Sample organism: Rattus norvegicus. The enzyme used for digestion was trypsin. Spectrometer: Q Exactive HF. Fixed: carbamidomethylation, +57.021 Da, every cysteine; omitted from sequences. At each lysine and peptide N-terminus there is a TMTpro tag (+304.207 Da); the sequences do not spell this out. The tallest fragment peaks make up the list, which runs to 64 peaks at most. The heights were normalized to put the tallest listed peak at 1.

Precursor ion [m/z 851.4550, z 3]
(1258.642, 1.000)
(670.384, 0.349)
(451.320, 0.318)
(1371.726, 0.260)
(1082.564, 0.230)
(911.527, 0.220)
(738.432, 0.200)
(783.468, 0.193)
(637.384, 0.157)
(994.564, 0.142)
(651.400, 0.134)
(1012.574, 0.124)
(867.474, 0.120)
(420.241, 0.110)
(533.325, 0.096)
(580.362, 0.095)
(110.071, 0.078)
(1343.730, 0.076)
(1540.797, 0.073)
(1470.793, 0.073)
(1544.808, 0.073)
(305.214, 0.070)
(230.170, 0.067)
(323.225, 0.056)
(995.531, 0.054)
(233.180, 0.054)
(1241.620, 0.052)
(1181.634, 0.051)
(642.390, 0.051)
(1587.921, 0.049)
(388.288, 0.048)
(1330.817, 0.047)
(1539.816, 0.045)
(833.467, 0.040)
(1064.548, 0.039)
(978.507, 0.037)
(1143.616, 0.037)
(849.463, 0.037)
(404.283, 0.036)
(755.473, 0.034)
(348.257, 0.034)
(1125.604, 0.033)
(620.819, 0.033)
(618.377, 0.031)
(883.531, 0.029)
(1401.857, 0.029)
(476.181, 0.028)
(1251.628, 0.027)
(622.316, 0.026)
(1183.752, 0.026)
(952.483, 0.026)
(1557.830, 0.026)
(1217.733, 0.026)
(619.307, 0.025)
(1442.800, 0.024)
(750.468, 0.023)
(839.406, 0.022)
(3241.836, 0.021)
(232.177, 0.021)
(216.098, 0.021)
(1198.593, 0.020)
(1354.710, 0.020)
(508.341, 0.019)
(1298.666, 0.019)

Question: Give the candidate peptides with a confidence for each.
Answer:
1) DIHIQTMDLVSQETGEK (secure)

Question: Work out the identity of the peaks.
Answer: 451.32 is y1, 580.36 is y2, 637.38 is y3, 738.43 is y4, 867.47 is y5, 995.53 is y6, 1082.56 is y7, 1181.63 is y8, 1540.80 is y11, 420.24 is b1, 533.33 is b2, 670.38 is b3, 783.47 is b4, 911.53 is b5, 1012.57 is b6, 1143.62 is b7, 1258.64 is b8, 1371.73 is b9, 1470.79 is b10, 1557.83 is b11, 849.46 is y5-H2O, 978.51 is y6-NH3, 1064.55 is y7-H2O, 994.56 is b6-H2O, 1125.60 is b7-H2O, 1241.62 is b8-NH3, 620.82 is b8-H2O²⁺, 1354.71 is b9-NH3, 1539.82 is b11-H2O, 642.39 is a3, 755.47 is a4, 883.53 is a5, 1343.73 is a9, 1442.80 is a10, 216.10 is internal-SQ, 476.18 is internal-QTMD, 110.07 is imm H, 305.21 is whole tag